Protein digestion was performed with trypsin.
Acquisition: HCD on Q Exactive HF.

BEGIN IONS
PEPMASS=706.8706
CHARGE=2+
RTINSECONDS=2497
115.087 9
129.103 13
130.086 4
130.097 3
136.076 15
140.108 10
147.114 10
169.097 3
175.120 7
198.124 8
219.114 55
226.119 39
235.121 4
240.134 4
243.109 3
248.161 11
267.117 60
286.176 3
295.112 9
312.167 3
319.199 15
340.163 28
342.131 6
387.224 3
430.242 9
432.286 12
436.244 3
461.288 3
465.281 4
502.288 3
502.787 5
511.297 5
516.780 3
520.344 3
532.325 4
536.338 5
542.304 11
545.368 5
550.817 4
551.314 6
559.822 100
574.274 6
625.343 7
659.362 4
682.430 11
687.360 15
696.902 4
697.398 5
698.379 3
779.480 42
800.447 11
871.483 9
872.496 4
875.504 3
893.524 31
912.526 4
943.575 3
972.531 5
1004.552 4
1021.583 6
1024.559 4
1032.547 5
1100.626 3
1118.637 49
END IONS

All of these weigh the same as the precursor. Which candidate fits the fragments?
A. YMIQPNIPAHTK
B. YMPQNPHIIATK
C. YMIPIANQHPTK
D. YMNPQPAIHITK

Option B: YMPQNPHIIATK.

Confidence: 0.99
Identified fragments: y1 = 147.114, y2 = 248.161, y3 = 319.199, y4 = 432.286, y5 = 545.368, y6 = 682.430, y7 = 779.480, y8 = 893.524, y9 = 1021.583, y9²⁺ = 511.297, y10 = 1118.637, y10²⁺ = 559.822, y11²⁺ = 625.343, b2 = 295.112, y1-H2O = 129.103, y1-NH3 = 130.086, y9-NH3 = 1004.552, y9-H2O²⁺ = 502.288, y9-NH3²⁺ = 502.787, y10-H2O = 1100.626, y10-H2O²⁺ = 550.817, y10-NH3²⁺ = 551.314, a2 = 267.117, internal-PQ-CO = 198.124, internal-PQ = 226.119, internal-PH = 235.121, internal-QN = 243.109, internal-IAT = 286.176, internal-PQN = 340.163, internal-PHII = 461.288, internal-PHIIA = 532.325, internal-PQNPH = 574.274, internal-PQNPHI = 687.360, immonium Y = 136.076